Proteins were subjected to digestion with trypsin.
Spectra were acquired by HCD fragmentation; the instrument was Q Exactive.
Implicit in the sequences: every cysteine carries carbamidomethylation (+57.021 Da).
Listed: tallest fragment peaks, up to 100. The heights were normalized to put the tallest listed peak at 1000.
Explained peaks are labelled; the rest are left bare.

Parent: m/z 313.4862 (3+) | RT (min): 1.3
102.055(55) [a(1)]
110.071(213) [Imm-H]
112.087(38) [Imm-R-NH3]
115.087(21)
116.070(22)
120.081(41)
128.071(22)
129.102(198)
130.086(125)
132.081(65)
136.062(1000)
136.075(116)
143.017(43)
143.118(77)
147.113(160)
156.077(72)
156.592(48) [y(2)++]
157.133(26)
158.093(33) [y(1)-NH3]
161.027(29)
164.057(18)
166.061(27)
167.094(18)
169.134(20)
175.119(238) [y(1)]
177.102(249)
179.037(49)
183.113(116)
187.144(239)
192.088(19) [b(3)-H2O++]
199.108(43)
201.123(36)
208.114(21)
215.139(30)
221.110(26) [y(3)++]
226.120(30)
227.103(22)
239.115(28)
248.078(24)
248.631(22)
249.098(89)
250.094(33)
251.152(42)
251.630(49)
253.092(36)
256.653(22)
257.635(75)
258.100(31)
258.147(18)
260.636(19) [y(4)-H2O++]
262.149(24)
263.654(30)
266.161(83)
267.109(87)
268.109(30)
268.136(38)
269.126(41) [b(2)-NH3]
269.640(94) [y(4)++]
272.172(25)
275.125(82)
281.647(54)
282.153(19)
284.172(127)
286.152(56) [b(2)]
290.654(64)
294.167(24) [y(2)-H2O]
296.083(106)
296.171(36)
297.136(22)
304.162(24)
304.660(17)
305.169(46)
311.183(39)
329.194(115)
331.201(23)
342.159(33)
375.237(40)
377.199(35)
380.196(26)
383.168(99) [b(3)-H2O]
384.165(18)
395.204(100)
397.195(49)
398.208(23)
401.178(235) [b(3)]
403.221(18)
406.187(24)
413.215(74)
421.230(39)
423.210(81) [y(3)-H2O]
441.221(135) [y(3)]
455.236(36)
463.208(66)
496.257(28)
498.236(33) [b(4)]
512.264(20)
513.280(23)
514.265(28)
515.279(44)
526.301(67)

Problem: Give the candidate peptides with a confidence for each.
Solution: ERDPEHR
Chance of being right: 90%
Alternatives: n/a

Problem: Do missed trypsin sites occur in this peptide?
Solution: 1 in total, after R2.